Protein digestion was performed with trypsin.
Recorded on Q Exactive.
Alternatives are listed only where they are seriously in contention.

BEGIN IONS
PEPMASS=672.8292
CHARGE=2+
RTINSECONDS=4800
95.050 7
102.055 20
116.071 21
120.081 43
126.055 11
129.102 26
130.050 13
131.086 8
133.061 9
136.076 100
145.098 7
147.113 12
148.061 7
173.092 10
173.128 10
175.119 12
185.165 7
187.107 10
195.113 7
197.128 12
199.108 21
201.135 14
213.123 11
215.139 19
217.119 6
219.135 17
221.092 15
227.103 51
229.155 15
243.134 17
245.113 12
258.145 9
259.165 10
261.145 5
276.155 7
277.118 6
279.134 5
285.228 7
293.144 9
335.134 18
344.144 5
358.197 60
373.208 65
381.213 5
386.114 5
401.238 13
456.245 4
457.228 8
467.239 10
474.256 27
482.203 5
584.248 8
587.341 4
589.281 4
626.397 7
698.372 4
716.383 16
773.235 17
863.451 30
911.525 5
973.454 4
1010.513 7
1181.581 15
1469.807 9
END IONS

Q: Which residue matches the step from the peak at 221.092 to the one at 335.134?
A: Subtraction gives 114.042, which matches the residue mass of asparagine (N) (114.043).

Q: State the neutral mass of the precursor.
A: 1343.644 Da, the result of (m/z minus 1.00728) times 2.

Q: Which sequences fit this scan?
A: {"YGNFFEITPEK": 0.99}

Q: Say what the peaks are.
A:
y1 +K 147.113
y2 +E 276.155
y3 +P 373.208
y4 +T 474.256
y5 +I 587.341
y6 +E 716.383
y7 +F 863.451
y8 +F 1010.513
y10 +GN 1181.581
b2 +YG 221.092
b3 +N 335.134
b4 +F 482.203
y1-18 129.102
y2-18 258.145
y4-18 456.245
y4-17 457.228
y6-18 698.372
internal IT-18 197.128
internal TP 199.108
internal IT 215.139
internal PE 227.103
internal EI 243.134
internal FE 277.118
imm. E 102.055
imm. F 120.081
imm. Y 136.076

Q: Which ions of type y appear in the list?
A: y1, y2, y3, y4, y5, y6, y7, y8 and y10.

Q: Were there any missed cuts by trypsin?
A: No missed sites.